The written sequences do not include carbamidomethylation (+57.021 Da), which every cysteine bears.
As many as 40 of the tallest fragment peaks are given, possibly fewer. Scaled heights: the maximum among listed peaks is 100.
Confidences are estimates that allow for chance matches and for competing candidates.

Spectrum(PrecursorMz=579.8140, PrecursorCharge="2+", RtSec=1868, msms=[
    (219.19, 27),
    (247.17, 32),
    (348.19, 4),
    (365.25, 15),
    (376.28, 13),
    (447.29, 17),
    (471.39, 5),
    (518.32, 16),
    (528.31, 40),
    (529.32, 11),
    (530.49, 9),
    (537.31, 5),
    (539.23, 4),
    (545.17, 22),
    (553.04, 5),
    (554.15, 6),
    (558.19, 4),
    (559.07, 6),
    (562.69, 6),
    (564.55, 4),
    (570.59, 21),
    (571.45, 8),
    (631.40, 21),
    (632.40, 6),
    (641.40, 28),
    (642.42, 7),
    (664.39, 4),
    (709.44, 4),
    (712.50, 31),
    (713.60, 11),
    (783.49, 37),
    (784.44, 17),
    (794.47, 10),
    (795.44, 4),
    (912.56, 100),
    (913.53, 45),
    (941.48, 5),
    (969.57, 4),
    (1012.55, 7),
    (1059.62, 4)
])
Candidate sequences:
* VFEAAIYFAK (99%)
PTMs: none; Chemical formula: C58H83N11O14; Theoretical neutral mass: 1157.6121 Da; Mass error: +1.2 ppm; Bond coverage: 9 of 9; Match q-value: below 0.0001; Observed mass: 1157.613 Da
Peaks accounted for:
- a2, 219.19
- b2, 247.17
- y3, 365.25
- b3, 376.28
- b4, 447.29
- b5, 518.32
- y4, 528.31
- y4 isotope, 529.32
- b6, 631.40
- b6 isotope, 632.40
- y5, 641.40
- y5 isotope, 642.42
- y6, 712.50
- y6 isotope, 713.60
- y7, 783.49
- y7 isotope, 784.44
- b7, 794.47
- b7 isotope, 795.44
- y8, 912.56
- y8 isotope, 913.53
- b8, 941.48
- b9, 1012.55
- y9, 1059.62

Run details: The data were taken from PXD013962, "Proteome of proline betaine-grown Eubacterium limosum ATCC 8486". Taxonomy: Eubacterium limosum. The peptides come from proteins digested with trypsin. Spectrometer: Orbitrap Fusion. Expect fragment mass errors of up to 0.5 m/z.